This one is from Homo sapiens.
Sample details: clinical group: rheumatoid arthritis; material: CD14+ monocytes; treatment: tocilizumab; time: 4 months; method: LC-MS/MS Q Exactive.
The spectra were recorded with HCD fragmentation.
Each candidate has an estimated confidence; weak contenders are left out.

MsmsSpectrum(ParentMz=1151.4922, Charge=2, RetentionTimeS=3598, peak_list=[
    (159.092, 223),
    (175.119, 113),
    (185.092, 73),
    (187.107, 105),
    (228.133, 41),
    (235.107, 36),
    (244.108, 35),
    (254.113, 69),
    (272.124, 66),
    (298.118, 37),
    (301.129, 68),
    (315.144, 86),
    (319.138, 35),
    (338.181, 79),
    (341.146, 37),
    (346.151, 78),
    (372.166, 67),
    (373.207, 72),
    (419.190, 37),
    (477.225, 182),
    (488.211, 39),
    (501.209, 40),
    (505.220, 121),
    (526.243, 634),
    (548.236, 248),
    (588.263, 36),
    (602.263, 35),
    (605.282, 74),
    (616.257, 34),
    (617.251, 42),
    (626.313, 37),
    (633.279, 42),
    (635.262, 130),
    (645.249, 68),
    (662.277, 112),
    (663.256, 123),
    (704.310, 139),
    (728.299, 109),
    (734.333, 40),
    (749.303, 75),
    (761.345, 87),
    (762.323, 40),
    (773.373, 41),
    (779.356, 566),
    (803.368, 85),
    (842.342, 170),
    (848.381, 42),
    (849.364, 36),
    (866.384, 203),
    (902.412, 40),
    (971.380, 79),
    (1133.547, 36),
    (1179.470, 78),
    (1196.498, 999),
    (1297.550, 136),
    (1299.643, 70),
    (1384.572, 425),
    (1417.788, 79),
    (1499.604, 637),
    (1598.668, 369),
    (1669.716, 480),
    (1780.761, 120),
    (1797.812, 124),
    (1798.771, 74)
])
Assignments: y1 +R (175.119), y2 +Y (338.181), y4 +GM (526.243), y6 +SD (728.299), y7 +N (842.342), y8 +E (971.380), y10 +PQ (1196.498), y11 +T (1297.550), y12 +S (1384.572), y13 +D (1499.604), y14 +V (1598.668), y15 +A (1669.716), b4 (319.138), b5 +W (505.220), b6 +Q (633.279), b7 +A (704.310), b8 +V (803.368), y10-NH3 (1179.470), y16-NH3 (1780.761), b3-H2O (244.108), b4-H2O (301.129), b6-NH3 (616.257), a5 (477.225), a6 (605.282), internal WQ (315.144), internal GWQ (372.166), W immonium (159.092)
Likeliest peptide: GFGGWQAVDSTPQENSDGMYR
Assignment confidence: 99%
Chemical formula: C98H140N28O35S
Calculated mass: 2300.9757 Da
Intensity explained: 64%
Observed mass: 2300.970 Da